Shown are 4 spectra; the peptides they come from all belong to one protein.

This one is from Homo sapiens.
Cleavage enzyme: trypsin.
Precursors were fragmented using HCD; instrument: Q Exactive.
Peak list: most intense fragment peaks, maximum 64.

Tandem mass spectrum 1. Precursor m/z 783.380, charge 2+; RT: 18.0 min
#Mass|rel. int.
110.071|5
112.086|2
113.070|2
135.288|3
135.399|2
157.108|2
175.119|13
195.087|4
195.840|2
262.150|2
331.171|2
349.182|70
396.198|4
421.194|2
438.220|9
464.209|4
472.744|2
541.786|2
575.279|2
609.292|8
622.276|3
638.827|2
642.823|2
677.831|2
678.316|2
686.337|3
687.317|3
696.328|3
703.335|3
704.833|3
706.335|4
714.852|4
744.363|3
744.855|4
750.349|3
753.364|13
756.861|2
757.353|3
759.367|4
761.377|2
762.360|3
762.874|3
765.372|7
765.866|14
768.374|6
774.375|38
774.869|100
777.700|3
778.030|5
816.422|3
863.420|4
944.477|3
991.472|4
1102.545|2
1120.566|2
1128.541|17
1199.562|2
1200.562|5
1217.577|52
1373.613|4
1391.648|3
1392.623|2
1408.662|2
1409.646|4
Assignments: 175.12 is y1 +R, 262.15 is y2 +S, 349.18 is y3 +S, 464.21 is y4 +D, 622.28 is y6 +SA, 863.42 is y8 +LQ, 991.47 is y9 +Q, 1128.54 is y10 +H, 642.82 is y11^2 +R, 686.34 is y12^2 +S, 714.85 is y13^2 +G, 195.09 is b2 +HG, 438.22 is b4 +SR, 575.28 is b5 +H, 703.34 is b6 +Q, 816.42 is b7 +L, 944.48 is b8 +Q, 472.74 is b8^2, 1102.55 is b10 +SA, 1217.58 is b11 +D, 609.29 is b11^2, 1391.65 is b13 +SS, 696.33 is b13^2, 157.11 is y1-18, 331.17 is y3-18, 677.83 is y12-17^2, 706.34 is y13-17^2, 421.19 is b4-17, 1199.56 is b11-18, 1200.56 is b11-17, 1373.61 is b13-18, 687.32 is b13-18^2, 774.38 is precursor-18^2, 774.87 is precursor-17^2, 110.07 is immonium H, 112.09 is immonium R-17
Sequence: HGSRHQLQSADSSR [very strong]

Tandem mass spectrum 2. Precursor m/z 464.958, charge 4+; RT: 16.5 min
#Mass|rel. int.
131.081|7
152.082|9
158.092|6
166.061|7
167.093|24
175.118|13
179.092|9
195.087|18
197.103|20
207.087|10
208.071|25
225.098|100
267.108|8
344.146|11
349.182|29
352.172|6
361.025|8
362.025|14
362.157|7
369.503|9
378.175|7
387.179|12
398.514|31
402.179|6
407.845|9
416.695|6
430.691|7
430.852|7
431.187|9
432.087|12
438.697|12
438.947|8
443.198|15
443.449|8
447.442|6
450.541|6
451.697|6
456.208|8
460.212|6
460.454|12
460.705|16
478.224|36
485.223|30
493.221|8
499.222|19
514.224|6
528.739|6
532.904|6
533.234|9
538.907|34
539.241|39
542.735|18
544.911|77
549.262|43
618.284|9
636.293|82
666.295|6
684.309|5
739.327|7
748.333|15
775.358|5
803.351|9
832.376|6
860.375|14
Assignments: 175.12 is y1 +R, 349.18 is y3 +SS, 478.22 is y4 +E, 549.26 is y5 +A, 636.29 is y6 +S, 387.18 is y7^2 +H, 456.21 is y13^3, 748.33 is y14^2 +E, 499.22 is y14^3, 544.91 is y15^3 +H, 443.20 is y16^4 +H, 225.10 is b2 +SH, 362.16 is b3 +H, 514.22 is b9^2, 542.74 is b10^2 +G, 407.85 is b11^3 +H, 158.09 is y1-17, 460.21 is y4-18, 618.28 is y6-18, 378.18 is y7-18^2, 539.24 is y11-18^2, 739.33 is y14-18^2, 207.09 is b2-18, 344.15 is b3-18, 197.10 is a2, 460.45 is precursor-18^4, 460.71 is precursor-17^4, 167.09 is int GH-28, 195.09 is int GH, 267.11 is int HE, 443.45 is y16^4 13C
Sequence: SHHEDRAGHGHSAESSR [very strong]

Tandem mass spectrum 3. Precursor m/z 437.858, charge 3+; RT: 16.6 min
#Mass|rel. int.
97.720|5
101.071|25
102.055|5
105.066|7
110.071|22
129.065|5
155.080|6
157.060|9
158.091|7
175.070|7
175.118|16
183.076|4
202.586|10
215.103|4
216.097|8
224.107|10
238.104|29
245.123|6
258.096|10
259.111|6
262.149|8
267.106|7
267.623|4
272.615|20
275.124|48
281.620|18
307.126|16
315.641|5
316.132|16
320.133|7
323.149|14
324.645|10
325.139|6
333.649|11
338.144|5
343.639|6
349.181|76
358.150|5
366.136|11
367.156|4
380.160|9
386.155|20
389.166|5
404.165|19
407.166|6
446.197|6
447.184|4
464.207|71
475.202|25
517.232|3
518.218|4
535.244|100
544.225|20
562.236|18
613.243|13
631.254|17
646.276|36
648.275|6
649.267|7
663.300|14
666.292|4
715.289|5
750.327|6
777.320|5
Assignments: 175.12 is y1 +R, 262.15 is y2 +S, 349.18 is y3 +S, 464.21 is y4 +D, 535.24 is y5 +A, 663.30 is y6 +Q, 750.33 is y7 +S, 275.12 is b2 +HH, 404.17 is b3 +E, 202.59 is b3^2, 475.20 is b4 +A, 238.10 is b4^2, 562.24 is b5 +S, 281.62 is b5^2, 649.27 is b6 +S, 325.14 is b6^2, 777.32 is b7 +Q, 389.17 is b7^2, 158.09 is y1-17, 245.12 is y2-17, 446.20 is y4-18, 447.18 is y4-17, 517.23 is y5-18, 518.22 is y5-17, 646.28 is y6-17, 323.15 is y6-18^2, 367.16 is y7-17^2, 386.16 is b3-18, 544.23 is b5-18, 272.62 is b5-18^2, 631.25 is b6-18, 316.13 is b6-18^2, 380.16 is b7-18^2, 157.06 is int SS-18, 175.07 is int SS, 216.10 is int SQ, 267.11 is int HE, 320.13 is int HEA-18, 338.14 is int HEA, 101.07 is immonium Q, 102.06 is immonium E, 110.07 is immonium H
Sequence: HHEASSQADSSR [strong]

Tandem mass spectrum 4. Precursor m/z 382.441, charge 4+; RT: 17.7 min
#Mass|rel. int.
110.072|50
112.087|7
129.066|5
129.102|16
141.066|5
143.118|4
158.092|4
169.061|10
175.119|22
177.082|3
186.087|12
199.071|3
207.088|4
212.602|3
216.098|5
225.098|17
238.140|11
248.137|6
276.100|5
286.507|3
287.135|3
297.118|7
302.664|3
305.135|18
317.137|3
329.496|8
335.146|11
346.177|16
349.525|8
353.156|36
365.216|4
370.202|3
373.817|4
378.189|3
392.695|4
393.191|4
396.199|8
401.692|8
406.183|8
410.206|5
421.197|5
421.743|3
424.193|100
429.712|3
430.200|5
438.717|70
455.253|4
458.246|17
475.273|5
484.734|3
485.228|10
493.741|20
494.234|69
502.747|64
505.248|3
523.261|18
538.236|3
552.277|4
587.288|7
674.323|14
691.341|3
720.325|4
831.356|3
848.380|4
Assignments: 175.12 is y1 +R, 475.27 is y4 +GSR, 238.14 is y4^2, 302.66 is y5^2 +E, 691.34 is y6 +S, 346.18 is y6^2, 410.21 is y7^2 +Q, 438.72 is y8^2 +G, 502.75 is y9^2 +Q, 552.28 is y10^2 +V, 225.10 is b2 +HS, 353.16 is b3 +Q, 177.08 is b3^2, 424.19 is b4 +A, 212.60 is b4^2, 523.26 is b5 +V, 158.09 is y1-17, 458.25 is y4-17, 587.29 is y5-17, 674.32 is y6-17, 401.69 is y7-17^2, 429.71 is y8-18^2, 430.20 is y8-17^2, 493.74 is y9-18^2, 494.23 is y9-17^2, 207.09 is b2-18, 335.15 is b3-18, 406.18 is b4-18, 505.25 is b5-18, 396.20 is a4, 186.09 is int QG, 216.10 is int SQ, 287.14 is int SQA, 110.07 is immonium H, 112.09 is immonium R-17
Sequence: HSQAVQGQSEGSRR [very strong]

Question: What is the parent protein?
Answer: Filaggrin (FLG, P20930).